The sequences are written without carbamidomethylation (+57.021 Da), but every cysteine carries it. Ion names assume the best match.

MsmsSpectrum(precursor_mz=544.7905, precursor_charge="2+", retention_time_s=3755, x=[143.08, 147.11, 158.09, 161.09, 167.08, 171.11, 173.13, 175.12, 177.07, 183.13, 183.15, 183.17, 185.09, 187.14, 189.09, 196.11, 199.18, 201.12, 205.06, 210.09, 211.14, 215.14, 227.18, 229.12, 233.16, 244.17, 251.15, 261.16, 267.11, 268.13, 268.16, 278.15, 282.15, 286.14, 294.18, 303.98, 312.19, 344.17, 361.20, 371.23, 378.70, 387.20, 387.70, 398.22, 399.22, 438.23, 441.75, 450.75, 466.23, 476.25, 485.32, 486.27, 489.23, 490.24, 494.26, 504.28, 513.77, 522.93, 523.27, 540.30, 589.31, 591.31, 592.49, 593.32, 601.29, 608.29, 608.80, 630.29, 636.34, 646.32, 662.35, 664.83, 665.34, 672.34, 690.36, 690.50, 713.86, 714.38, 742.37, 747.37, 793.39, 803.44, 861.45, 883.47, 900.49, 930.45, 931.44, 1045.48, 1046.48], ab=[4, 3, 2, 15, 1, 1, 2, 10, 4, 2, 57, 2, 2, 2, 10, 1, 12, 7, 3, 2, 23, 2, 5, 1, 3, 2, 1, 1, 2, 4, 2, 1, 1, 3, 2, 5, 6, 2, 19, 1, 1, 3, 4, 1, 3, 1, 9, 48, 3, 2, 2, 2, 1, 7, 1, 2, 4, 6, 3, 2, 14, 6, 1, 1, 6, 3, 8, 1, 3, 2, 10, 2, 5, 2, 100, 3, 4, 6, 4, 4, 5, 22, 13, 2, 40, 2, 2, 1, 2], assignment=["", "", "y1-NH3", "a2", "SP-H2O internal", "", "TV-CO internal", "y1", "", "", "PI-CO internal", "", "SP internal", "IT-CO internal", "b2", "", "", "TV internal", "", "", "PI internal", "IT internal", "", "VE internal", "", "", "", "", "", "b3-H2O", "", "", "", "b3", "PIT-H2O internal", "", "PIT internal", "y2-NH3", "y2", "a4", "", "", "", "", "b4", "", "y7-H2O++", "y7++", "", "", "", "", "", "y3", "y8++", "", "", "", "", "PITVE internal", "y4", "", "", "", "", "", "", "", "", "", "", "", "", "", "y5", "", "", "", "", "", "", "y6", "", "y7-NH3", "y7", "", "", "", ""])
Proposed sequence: TSPITVEWR
P(correct): 0.80
Also possible: TSPLTVEWR - 0.15
Likely also present: M(ox)GPLGLDHMASSIER, charge 3, m/z 543.93; its peaks: 205.06 b2; 504.28 y4; 591.31 y5; 662.35 y6; 793.39 y7; 930.45 y8

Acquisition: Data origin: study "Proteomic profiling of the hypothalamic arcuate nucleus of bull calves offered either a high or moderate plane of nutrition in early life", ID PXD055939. Material from Bos taurus was analysed. The study asks how a high versus moderate plane of nutrition from 2 to 12 weeks of age affects the proteome of the hypothalamic arcuate nucleus in dairy bull calves, in the context of earlier reproductive development. Arcuate nucleus tissue was collected at 12 weeks of age from calves in both diet groups and analysed by label-free proteomics, alongside miRNA and mRNA sequencing. The sample: material: hypothalamic arcuate nucleus. The proteins had been digested by trypsin. Fragment spectra were generated by HCD and measured on Q Exactive HF.